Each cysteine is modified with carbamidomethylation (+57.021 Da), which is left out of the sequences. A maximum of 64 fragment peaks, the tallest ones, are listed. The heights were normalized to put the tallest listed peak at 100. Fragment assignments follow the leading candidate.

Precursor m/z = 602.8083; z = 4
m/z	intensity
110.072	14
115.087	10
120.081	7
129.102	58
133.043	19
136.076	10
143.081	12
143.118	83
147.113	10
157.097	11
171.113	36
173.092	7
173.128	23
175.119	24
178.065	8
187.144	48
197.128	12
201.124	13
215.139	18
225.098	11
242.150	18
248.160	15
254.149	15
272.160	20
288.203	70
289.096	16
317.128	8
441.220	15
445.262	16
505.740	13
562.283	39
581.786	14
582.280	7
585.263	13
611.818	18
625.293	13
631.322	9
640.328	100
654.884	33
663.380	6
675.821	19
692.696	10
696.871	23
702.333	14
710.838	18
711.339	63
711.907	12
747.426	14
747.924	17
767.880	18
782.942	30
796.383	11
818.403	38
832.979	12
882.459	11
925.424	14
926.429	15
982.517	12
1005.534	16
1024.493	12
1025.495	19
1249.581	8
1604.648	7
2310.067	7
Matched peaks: 110.072: immonium H; 129.102: a2; 133.043: immonium C(cam); 157.097: b2; 175.119: y1; 317.128: b3; 441.220: y8 2+; 445.262: y4; 505.740: y9 2+; 562.283: y10 2+; 611.818: y11 2+; 631.322: y12-H2O 2+; 640.328: y12 2+; 696.871: y13 2+; 882.459: y15 2+; 982.517: y17 2+
Leading candidate: GVCQSLEK(gg)IGVLESHPDGGRR
ID confidence: almost certain
PTMs: a diglycine remnant of ubiquitin on K8; Elemental formula: C99H166N34O34S; Error: +0.6 ppm; Share of listed intensity explained: 30%; Cleavages seen: 12 of 20; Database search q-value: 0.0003; Species: Phaffia rhodozyma; Observed mass: 2407.204 Da
Looks chimeric with: GITIATSHVEYETDLR (3+), giving 171.113: b2; 272.160: b3; 288.203: y2; 796.383: y6; 925.424: y7; 1024.493: y8

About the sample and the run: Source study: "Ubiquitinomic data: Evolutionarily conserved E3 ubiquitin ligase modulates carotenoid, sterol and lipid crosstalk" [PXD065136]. The sample derives from Phaffia rhodozyma. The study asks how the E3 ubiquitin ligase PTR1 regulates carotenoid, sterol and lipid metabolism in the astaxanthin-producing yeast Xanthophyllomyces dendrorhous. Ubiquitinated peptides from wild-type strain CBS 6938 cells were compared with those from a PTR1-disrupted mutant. Conditions of this sample: strain: CBS 6938; material: cells; time: 12 h culture; extract: K-ε-GG ubiquitin remnant peptide enrichment. Protease for the digest: trypsin. Instrument: Q Exactive HF-X, HCD.